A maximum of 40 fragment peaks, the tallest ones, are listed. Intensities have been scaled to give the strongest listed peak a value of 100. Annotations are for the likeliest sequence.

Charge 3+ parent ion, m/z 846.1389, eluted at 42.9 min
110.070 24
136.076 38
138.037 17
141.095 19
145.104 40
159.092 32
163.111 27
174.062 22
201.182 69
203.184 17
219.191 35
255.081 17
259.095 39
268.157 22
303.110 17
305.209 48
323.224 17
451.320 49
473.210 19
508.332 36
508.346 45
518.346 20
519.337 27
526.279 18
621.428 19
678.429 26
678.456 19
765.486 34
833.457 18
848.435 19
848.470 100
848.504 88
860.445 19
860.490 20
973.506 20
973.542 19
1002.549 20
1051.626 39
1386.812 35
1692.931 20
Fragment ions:
m/z 451.320: y1
m/z 508.346: y2
m/z 621.428: y3
m/z 678.456: y4
m/z 765.486: y5
m/z 1051.626: y9
m/z 174.062: b1
m/z 303.110: b2
m/z 848.470: b4
m/z 1002.549: b6
m/z 1386.812: b10
Sequence: [Acetyl]-MEIK[iTRAQ8plex]PGLSALVTGGASGIGK[iTRAQ8plex] (prob. 99%)
Modifications: acetylation on the N-terminus, an iTRAQ 8-plex tag on K4 and an iTRAQ 8-plex tag on K20 | Elemental formula: C98[13C]14H194N28[15N]2O33S | Monoisotopic mass: 2535.4556 Da | Precursor error: -23.9 ppm | Cleavages seen: 11 of 19 | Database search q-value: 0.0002 | Precursor neutral mass: 2535.395 Da | Stretches of unproven order: I3-K4, P5-G6, L7-L10, T12-A15

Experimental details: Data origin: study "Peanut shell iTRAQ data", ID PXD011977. Sample from Arachis hypogaea. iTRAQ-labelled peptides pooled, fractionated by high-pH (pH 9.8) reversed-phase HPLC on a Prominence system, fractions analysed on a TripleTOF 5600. Sample details: run type: fraction series; material: shell; extract: high-pH reversed-phase peptide fraction; itraq channels: mixed treatment conditions. Proteolysis was carried out with trypsin. Measured on TripleTOF 5600.